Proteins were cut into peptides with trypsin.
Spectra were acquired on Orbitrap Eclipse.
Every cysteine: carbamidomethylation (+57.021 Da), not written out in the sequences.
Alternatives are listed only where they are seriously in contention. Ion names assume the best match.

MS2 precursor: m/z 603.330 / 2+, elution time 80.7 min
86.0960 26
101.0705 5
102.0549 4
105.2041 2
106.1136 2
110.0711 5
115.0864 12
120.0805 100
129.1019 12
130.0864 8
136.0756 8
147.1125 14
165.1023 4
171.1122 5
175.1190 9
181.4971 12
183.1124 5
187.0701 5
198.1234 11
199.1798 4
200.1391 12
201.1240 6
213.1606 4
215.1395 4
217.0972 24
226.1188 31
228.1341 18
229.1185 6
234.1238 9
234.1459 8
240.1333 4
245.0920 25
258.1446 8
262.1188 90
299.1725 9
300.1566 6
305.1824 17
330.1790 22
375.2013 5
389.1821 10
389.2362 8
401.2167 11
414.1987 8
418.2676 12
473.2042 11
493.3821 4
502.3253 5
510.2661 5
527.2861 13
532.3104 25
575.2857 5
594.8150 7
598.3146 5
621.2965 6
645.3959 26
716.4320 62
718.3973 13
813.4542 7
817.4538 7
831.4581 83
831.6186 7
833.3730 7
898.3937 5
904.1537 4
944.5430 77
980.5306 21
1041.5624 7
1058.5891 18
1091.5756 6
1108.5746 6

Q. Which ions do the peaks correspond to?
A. 147.1125 y1 +K, 234.1459 y2 +S, 305.1824 y3 +A, 418.2676 y4 +L, 532.3104 y5 +N, 645.3959 y6 +L, 716.4320 y7 +A, 831.4581 y8 +D, 944.5430 y9 +L, 1058.5891 y10 +N, 262.1188 b2 +FN, 375.2013 b3 +L, 129.1019 y1-H2O, 130.0864 y1-NH3, 258.1446 y5-NH3++, 813.4542 y8-H2O, 1041.5624 y10-NH3, 245.0920 b2-NH3, 473.2042 b4-NH3, 234.1238 a2, 594.8150 parent-NH3++, 187.0701 internal-DA, 200.1391 internal-NL-CO, 201.1240 internal-LD-CO, 228.1341 internal-NL, 229.1185 internal-LD, 299.1725 internal-ALN, 300.1566 internal-LDA, 414.1987 internal-NLDA, 86.0960 immonium L/I, 120.0805 immonium F

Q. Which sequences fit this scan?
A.
- FNLDALNLASK	very strong

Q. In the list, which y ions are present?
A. y1, y2, y3, y4, y5, y6, y7, y8, y9 and y10.

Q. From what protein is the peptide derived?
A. Uncharacterized protein (TGME49_266435, S8G7E2), residues 2592 to 2602.

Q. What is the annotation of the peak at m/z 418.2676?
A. m/z 418.2676 corresponds to y4, i.e. the last 4 residues (LASK), charge 1+.

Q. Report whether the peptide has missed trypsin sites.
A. No missed sites.